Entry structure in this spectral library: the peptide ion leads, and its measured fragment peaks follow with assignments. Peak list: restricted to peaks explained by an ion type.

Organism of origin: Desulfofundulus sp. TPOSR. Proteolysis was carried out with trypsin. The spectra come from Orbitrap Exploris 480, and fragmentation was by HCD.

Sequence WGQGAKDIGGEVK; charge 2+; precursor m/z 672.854
[101.072, 19] <Imm-Q>
[129.103, 61] <y_1-H2O>
[130.087, 26] <y_1-NH3>
[147.114, 53] <y_1>
[159.093, 33] <Imm-W>
[186.088, 9] <GQ internal>
[244.110, 8] <b_2>
[246.183, 45] <y_2>
[372.169, 12] <b_3>
[428.252, 8] <AKDI internal>
[487.269, 13] <y_10²⁺>
[489.270, 25] <y_5>
[542.299, 23] <y_11-H2O²⁺>
[542.792, 26] <y_11-NH3²⁺>
[550.270, 16] <b_11²⁺>
[551.299, 41] <y_11²⁺>
[579.813, 93] <y_12²⁺>
[602.356, 31] <y_6>
[663.851, 26] <precursor-H2O²⁺>
[664.341, 100] <precursor-NH3²⁺>
[699.378, 9] <y_7-H2O>
[717.382, 38] <y_7>
[743.351, 18] <b_7>
[845.479, 31] <y_8>
[856.432, 22] <b_8>
[916.520, 19] <y_9>
[955.519, 21] <y_10-H2O>
[973.537, 61] <y_10>
[1082.495, 15] <b_11-NH3>
[1084.562, 10] <y_11-NH3>
[1099.524, 51] <b_11>
[1101.587, 9] <y_11>
[1158.618, 13] <y_12>
[1198.591, 29] <b_12>
Est. probability: 0.99

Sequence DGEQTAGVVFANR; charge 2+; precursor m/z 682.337
[101.072, 12] <Imm-Q>
[102.056, 13] <Imm-E>
[120.082, 7] <Imm-F>
[173.057, 8] <b_2>
[175.120, 11] <y_1>
[187.072, 6] <GE internal>
[212.105, 8] <QT-H2O internal>
[230.115, 8] <QT internal>
[240.100, 6] <EQ-H2O internal>
[258.112, 5] <EQ internal>
[284.091, 6] <b_3-H2O>
[289.163, 4] <y_2>
[302.100, 19] <b_3>
[360.202, 9] <y_3>
[412.146, 4] <b_4-H2O>
[430.161, 12] <b_4>
[507.269, 35] <y_4>
[513.200, 5] <b_5-H2O>
[522.782, 14] <y_10-H2O²⁺>
[531.208, 7] <b_5>
[584.237, 10] <b_6-H2O>
[602.246, 5] <b_6>
[606.339, 46] <y_5>
[705.407, 13] <y_6>
[758.332, 5] <b_8>
[762.429, 100] <y_7>
[833.470, 74] <y_8>
[916.510, 6] <y_9-H2O>
[934.517, 57] <y_9>
[1045.543, 12] <y_10-NH3>
[1062.575, 13] <y_10>
Est. probability: 0.99

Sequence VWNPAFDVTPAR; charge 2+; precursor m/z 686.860
[120.082, 2] <Imm-F>
[141.103, 2] <PA-CO internal>
[159.092, 6] <Imm-W>
[169.098, 4] <PA internal>
[175.119, 2] <y_1>
[212.104, 6] <NP internal>
[258.161, 20] <a_2>
[283.141, 4] <NPA internal>
[286.156, 33] <b_2>
[301.130, 10] <WN internal>
[343.210, 6] <y_3>
[400.199, 12] <b_3>
[431.195, 3] <PAFD internal>
[444.259, 8] <y_4>
[487.260, 21] <y_9²⁺>
[543.331, 13] <y_5>
[544.284, 3] <y_10²⁺>
[551.264, 2] <b_5-NH3>
[658.355, 16] <y_6>
[805.423, 23] <y_7>
[876.460, 11] <y_8>
[973.515, 100] <y_9>
[1070.524, 3] <y_10-NH3>
[1087.559, 43] <y_10>
[1273.637, 2] <y_11>
Est. probability: 0.99

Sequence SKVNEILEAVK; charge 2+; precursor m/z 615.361
[129.103, 100] <y_1-H2O>
[130.087, 6] <y_1-NH3>
[147.114, 24] <y_1>
[216.136, 53] <b_2>
[246.184, 8] <y_2>
[297.194, 12] <b_3-H2O>
[315.205, 24] <b_3>
[317.220, 15] <y_3>
[446.265, 12] <y_4>
[571.843, 11] <y_10²⁺>
[606.852, 11] <precursor-NH3²⁺>
[671.377, 7] <b_6>
[672.442, 13] <y_6>
[801.475, 12] <y_7>
[913.497, 6] <b_8>
[915.520, 60] <y_8>
[984.536, 16] <b_9>
[1014.592, 73] <y_9>
[1083.624, 6] <b_10>
Est. probability: 0.99

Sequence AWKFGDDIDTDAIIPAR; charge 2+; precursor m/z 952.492
[120.081, 60] <Imm-F>
[175.120, 21] <y_1>
[343.210, 65] <y_3>
[533.288, 32] <b_4>
[640.418, 40] <y_6>
[823.923, 100] <y_15²⁺>
[971.529, 26] <y_9>
[1084.602, 33] <y_10>
[1199.647, 30] <y_11>
[1314.636, 31] <y_12>
[1371.690, 79] <y_13>
[1518.752, 88] <y_14>
Est. probability: 0.90

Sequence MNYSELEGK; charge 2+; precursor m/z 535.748
[102.056, 11] <Imm-E>
[104.053, 100] <Imm-M>
[129.103, 17] <y_1-H2O>
[130.087, 4] <y_1-NH3>
[136.076, 16] <Imm-Y>
[147.114, 7] <y_1>
[186.125, 5] <y_2-H2O>
[199.072, 3] <SE-H2O internal>
[204.136, 29] <y_2>
[217.083, 4] <SE internal>
[218.099, 4] <a_2>
[229.065, 16] <b_2-NH3>
[243.136, 6] <EL internal>
[246.092, 43] <b_2>
[250.121, 7] <NY-CO internal>
[278.116, 4] <NY internal>
[315.170, 9] <y_3-H2O>
[330.169, 4] <SEL internal>
[333.179, 17] <y_3>
[380.149, 6] <YSE internal>
[409.157, 5] <b_3>
[446.264, 23] <y_4>
[459.212, 4] <SELE internal>
[493.234, 5] <YSEL internal>
[557.293, 4] <y_5-H2O>
[575.306, 20] <y_5>
[662.339, 58] <y_6>
[825.404, 61] <y_7>
[922.423, 19] <y_8-NH3>
[939.448, 42] <y_8>
Est. probability: 0.99